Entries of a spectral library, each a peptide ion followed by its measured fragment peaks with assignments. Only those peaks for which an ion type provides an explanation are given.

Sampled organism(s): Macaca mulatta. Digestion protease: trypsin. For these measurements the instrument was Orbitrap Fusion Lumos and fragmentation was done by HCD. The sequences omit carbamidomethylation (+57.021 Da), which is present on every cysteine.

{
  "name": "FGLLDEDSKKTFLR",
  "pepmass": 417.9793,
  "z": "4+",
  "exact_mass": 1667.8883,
  "m_z": [143.118, 171.113, 175.119, 177.102, 199.180, 201.125, 205.097, 216.135, 217.082, 227.174, 229.119, 245.077, 288.203, 293.853, 318.181, 435.274, 440.276, 497.789, 536.321, 553.305, 562.311, 610.819, 619.824, 664.415, 667.360, 676.365, 792.506, 879.543, 994.561],
  "intensity": [825, 136, 185, 114, 143, 47, 197, 83, 59, 52, 93, 92, 118, 164, 114, 201, 196, 220, 411, 237, 320, 150, 999, 440, 143, 957, 110, 173, 116],
  "ann": ["GL-CO internal", "GL internal", "y1", "a2", "LL-CO internal", "LD-CO internal", "b2", "SK internal", "DE-CO internal", "LL internal", "LD internal", "DE internal", "y2", "y7 3+", "b3", "y3", "y7 2+", "y8 2+", "y4", "y9-H2O 2+", "y9 2+", "y10-H2O 2+", "y10 2+", "y5", "y11-H2O 2+", "y11 2+", "y6", "y7", "y8"]
}
Estimated confidence: confident

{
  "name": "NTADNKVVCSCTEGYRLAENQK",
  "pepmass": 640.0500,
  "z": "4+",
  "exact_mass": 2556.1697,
  "m_z": [188.103, 216.097, 243.146, 258.147, 269.126, 275.172, 389.210, 604.308, 635.540, 635.797, 654.835, 719.341, 734.852, 757.684, 758.022, 778.361, 781.367, 858.375, 907.910, 957.440],
  "intensity": [421, 372, 121, 120, 123, 102, 137, 161, 222, 409, 168, 205, 220, 246, 424, 493, 635, 999, 835, 499],
  "ann": ["a2", "b2", "NK internal", "y2-NH3", "b3-H2O", "y2", "y3", "y10 2+", "precursor-H2O 4+", "precursor-NH3 4+", "y11 2+", "y18 3+", "y12 2+", "y19 3+", "y19 3+ 13C", "y13 2+", "y20 3+", "y14 2+", "y15 2+", "y16 2+"]
}
Estimated confidence: confident

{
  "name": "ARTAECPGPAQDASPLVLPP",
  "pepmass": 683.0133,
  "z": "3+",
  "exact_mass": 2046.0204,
  "m_z": [183.149, 211.144, 213.123, 298.178, 310.213, 326.209, 412.182, 451.227, 470.716, 529.274, 566.258, 663.304, 689.305, 697.810, 706.814, 746.339, 755.341, 802.882, 811.885, 843.379, 852.906, 861.419, 861.920, 1011.470, 1139.526, 1254.553, 1325.584, 1384.630, 1394.613, 1412.623],
  "intensity": [59, 97, 999, 20, 74, 19, 20, 18, 16, 70, 36, 26, 130, 59, 55, 45, 55, 25, 86, 91, 23, 55, 66, 41, 28, 36, 47, 30, 38, 162],
  "ann": ["PL-CO internal", "PL internal", "y2", "SPL internal", "PLV internal", "y3", "PAQD internal", "PGPAQ internal", "b9 2+", "b5", "PGPAQD internal", "b13 2+", "b6", "b14-H2O 2+", "b14 2+", "b15-H2O 2+", "b15 2+", "b16-H2O 2+", "b16 2+", "b8", "b17-NH3 2+", "b17 2+", "b17 2+ 13C", "b10", "b11", "b12", "b13", "a14", "b14-H2O", "b14"]
}
Estimated confidence: confident

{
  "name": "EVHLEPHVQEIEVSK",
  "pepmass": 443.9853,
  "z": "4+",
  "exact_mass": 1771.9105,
  "m_z": [147.113, 201.123, 211.108, 216.135, 228.135, 229.119, 234.145, 235.119, 258.109, 333.214, 348.167, 366.178, 407.715, 412.707, 421.714, 461.252, 462.253, 471.251, 479.262, 526.271, 535.276, 590.295, 590.792, 591.293, 599.797, 608.305, 687.349, 704.372, 824.405, 842.413, 923.471, 941.486],
  "intensity": [373, 149, 69, 240, 71, 47, 999, 104, 95, 471, 308, 160, 78, 342, 243, 178, 940, 161, 73, 630, 257, 348, 690, 724, 416, 158, 47, 75, 212, 77, 131, 69],
  "ann": ["y1", "a2", "b2-H2O", "y2-H2O", "VQ internal", "b2", "y2", "PH internal", "QE internal", "y3", "b3-H2O", "b3", "y7-H2O 2+", "b7-H2O 2+", "b7 2+", "b4-H2O", "y4", "b8 2+", "b4", "b9-H2O 2+", "b9 2+", "b5-H2O", "b10-H2O 2+", "PHVQE internal", "b10 2+", "b5", "b6-H2O", "PHVQEI internal", "b7-H2O", "b7", "b8-H2O", "b8"]
}
Estimated confidence: confident

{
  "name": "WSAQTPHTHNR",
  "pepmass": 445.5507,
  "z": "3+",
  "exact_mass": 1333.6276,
  "m_z": [131.082, 159.078, 159.092, 175.119, 200.104, 207.125, 212.104, 230.114, 235.119, 287.136, 289.163, 323.663, 332.669, 372.191, 381.196, 388.183, 422.716, 426.223, 431.719, 439.877, 440.211, 486.743, 487.236, 495.750, 522.260, 527.271, 531.268, 565.776, 574.783, 664.329, 743.369, 744.357, 761.383, 862.430, 990.489],
  "intensity": [58, 60, 999, 111, 88, 54, 51, 57, 129, 73, 108, 122, 213, 127, 403, 79, 58, 210, 117, 99, 105, 81, 211, 53, 72, 430, 143, 141, 346, 170, 71, 82, 998, 266, 65],
  "ann": ["SA-CO internal", "SA internal", "imm. W", "y1", "AQ internal", "PH-CO internal", "QT-H2O internal", "QT internal", "PH internal", "SAQ internal", "y2", "y5-H2O 2+", "y5 2+", "y6-H2O 2+", "y6 2+", "SAQT internal", "y7-H2O 2+", "y3", "y7 2+", "precursor-NH3 3+", "precursor-NH3 3+ 13C", "y8-H2O 2+", "y8-NH3 2+", "y8 2+", "y9-H2O 2+", "y4", "y9 2+", "y10-H2O 2+", "y10 2+", "y5", "y6-H2O", "y6-NH3", "y6", "y7", "y8"]
}
Estimated confidence: confident

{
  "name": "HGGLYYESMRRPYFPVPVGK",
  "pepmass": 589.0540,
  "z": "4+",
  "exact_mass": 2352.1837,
  "m_z": [167.092, 186.124, 187.108, 195.088, 204.135, 303.204, 400.257, 511.951, 528.262, 584.554, 584.803, 586.614, 596.378, 618.969, 651.988, 684.339, 717.363, 720.374, 736.370, 736.703, 739.384, 797.367, 820.365, 977.477, 1003.555],
  "intensity": [81, 297, 106, 314, 999, 78, 400, 144, 113, 150, 129, 435, 109, 87, 994, 380, 609, 219, 459, 716, 831, 111, 122, 357, 102],
  "ann": ["a2", "y2-H2O", "y2-NH3", "b2", "y2", "y3", "y4", "y13 3+", "b5", "precursor-H2O 4+", "precursor-NH3 4+", "b14 3+", "y6", "b15 3+", "b16 3+", "b17 3+", "b18 3+", "y18 3+", "b19 3+", "b19 3+ 13C", "y19 3+", "b13-NH3 2+", "b7", "b16 2+", "y9"]
}
Estimated confidence: confident